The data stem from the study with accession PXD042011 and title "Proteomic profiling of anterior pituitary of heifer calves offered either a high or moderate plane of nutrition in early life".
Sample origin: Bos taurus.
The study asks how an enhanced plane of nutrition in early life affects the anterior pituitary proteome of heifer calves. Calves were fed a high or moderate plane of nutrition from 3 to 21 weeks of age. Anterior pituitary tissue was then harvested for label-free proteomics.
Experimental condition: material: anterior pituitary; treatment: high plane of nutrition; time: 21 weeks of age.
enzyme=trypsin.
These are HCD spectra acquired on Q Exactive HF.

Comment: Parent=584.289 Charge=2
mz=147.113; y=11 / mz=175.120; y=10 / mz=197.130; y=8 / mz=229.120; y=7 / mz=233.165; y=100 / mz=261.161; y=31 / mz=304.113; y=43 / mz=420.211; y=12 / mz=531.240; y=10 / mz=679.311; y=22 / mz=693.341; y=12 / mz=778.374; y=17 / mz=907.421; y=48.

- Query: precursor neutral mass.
  From (m/z − 1.00728) × 2 we get 1166.563 Da.

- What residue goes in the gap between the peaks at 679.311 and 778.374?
  They sit 99.063 apart, and that matches valine (V) (residue mass 99.068).

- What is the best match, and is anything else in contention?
  FIEVMQGSEK 99%

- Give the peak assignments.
  147.11 → y_1
229.12 → internal EV
233.17 → a_2
261.16 → b_2
420.21 → y_4
531.24 → y_5-17
679.31 → y_6
778.37 → y_7
907.42 → y_8